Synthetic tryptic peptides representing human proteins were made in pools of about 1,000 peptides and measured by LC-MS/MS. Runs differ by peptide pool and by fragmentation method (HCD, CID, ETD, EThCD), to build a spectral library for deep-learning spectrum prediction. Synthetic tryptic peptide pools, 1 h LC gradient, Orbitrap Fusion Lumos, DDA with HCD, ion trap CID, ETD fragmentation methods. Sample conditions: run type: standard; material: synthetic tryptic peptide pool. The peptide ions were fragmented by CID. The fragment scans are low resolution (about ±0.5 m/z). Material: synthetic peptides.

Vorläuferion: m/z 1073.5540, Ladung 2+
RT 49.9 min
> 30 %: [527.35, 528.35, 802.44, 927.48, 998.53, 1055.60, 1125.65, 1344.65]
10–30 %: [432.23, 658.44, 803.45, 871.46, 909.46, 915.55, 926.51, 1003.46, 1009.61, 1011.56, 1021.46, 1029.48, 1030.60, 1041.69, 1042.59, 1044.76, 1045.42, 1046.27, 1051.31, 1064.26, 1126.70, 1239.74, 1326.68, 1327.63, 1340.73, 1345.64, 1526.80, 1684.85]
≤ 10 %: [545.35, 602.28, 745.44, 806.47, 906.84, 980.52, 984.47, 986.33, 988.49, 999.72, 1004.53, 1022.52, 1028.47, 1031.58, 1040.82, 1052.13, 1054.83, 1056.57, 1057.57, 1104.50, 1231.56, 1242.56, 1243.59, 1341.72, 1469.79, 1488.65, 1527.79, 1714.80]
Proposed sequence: FWQSAGETNPLIGSLIQER
Confidence in the match: secure, 99%
Competing matches: none found
Formula: C96H148N26O30; Error: +3.7 ppm; Precursor neutral mass: 2145.093 Da; Order not fixed by the main ion series: F1-W2, S4-A5, Q17-R19
Peaks accounted for:
- y3, 432.23
- y4-H2O, 527.35
- y4-NH3, 528.35
- y4, 545.35
- b5-H2O, 602.28
- y5, 658.44
- y6, 745.44
- y7, 802.44
- y7+i, 803.45
- b7, 806.47
- y17^2, 906.84
- y8, 915.55
- b9-H2O, 1003.46
- y9-NH3, 1011.56
- b9, 1021.46
- b9+i, 1022.52
- y9, 1028.47
- y10, 1125.65
- y10+i, 1126.70
- b11, 1231.56
- y11, 1239.74
- b12-H2O, 1326.68
- y12, 1340.73
- y12+i, 1341.72
- b12, 1344.65
- b12+i, 1345.64
- y13, 1469.79
- b14, 1488.65
- y14, 1526.80
- y14+i, 1527.79
- y16, 1684.85
- b16, 1714.80